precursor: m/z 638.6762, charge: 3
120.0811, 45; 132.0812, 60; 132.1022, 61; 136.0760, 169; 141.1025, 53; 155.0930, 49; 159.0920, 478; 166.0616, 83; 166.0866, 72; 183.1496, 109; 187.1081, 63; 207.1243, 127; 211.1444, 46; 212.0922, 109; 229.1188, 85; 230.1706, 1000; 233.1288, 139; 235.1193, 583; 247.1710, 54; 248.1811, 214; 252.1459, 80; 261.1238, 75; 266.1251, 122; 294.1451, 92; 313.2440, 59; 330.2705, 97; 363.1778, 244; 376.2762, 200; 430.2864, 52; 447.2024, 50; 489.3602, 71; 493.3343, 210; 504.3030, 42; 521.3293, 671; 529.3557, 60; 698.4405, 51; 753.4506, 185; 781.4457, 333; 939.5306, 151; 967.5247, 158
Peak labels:
y1	132.1022
immonium Y	136.0760
immonium W	159.0920
y2-NH3	229.1188
cleaved tag	230.1706
a1	330.2705
internal PHQ	363.1778
internal PYW	447.2024
a2	493.3343
b2-NH3	504.3030
b2	521.3293
a4	753.4506
b4	781.4457
a5	939.5306
b5	967.5247
Likeliest peptide: K[TMT6plex]YPYWPHQPIENL (confidence 70%)
Neutral mass: 1913.007 Da

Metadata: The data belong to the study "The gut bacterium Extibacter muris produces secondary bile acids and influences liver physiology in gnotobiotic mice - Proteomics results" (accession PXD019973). Origin (species): Mus musculus. Recorded for this sample: material: liver. The protease used was trypsin. Spectra were acquired on Q Exactive HF.